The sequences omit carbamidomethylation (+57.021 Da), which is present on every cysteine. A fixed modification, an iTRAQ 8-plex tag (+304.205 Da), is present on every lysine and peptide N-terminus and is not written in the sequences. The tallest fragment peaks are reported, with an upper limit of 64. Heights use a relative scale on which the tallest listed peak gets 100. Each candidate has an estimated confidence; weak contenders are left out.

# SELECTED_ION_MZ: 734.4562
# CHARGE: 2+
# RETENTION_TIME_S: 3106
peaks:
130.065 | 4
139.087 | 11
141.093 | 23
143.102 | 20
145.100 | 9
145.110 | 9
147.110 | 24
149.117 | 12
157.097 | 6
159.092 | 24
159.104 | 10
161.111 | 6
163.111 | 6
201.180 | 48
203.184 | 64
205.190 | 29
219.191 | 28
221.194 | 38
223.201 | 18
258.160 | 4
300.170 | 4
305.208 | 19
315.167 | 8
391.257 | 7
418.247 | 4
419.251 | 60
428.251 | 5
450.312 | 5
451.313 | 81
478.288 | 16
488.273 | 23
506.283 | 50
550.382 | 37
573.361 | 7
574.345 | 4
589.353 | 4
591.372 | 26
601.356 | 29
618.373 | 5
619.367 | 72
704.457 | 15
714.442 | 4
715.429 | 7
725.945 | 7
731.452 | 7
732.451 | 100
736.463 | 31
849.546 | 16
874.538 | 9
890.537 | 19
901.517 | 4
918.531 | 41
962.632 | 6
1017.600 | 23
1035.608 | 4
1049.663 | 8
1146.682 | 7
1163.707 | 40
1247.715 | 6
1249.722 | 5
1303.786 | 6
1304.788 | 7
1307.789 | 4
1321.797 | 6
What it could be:
- NSLLWVK 98%
Calculated mass: 1466.9071 Da
Precursor error: -6.3 ppm
Bond coverage: 6 of 6
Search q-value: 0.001
Precursor neutral mass: 1466.898 Da
Ions assigned:
y1 +K 451.31
y2 +V 550.38
y3 +W 736.46
y4 +L 849.55
y5 +L 962.63
y6 +S 1049.66
b1 +N 419.25
b2 +S 506.28
b3 +L 619.37
b4 +L 732.45
b5 +W 918.53
b6 +V 1017.60
b2-H2O 488.27
b3-H2O 601.36
b4-H2O 714.44
b4-NH3 715.43
b5-NH3 901.52
a1 391.26
a2 478.29
a3 591.37
a4 704.46
a5 890.54
prec-NH3^2 725.95
internal-LW 300.17
Imm-W 159.09

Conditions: Source species: Sus scrofa domesticus. Sample conditions: run type: fraction series; strain: Duroc x Landrace x Large White crossbred; material: longissimus dorsi skeletal muscle; multiplexed diets: control (1.31% lysine), lysine deficiency (0.83% lysine), lysine rescue, pooled reference; fraction: 8. The protein sample was treated with trypsin for digestion. For these measurements the instrument was Orbitrap Fusion and fragmentation was done by HCD.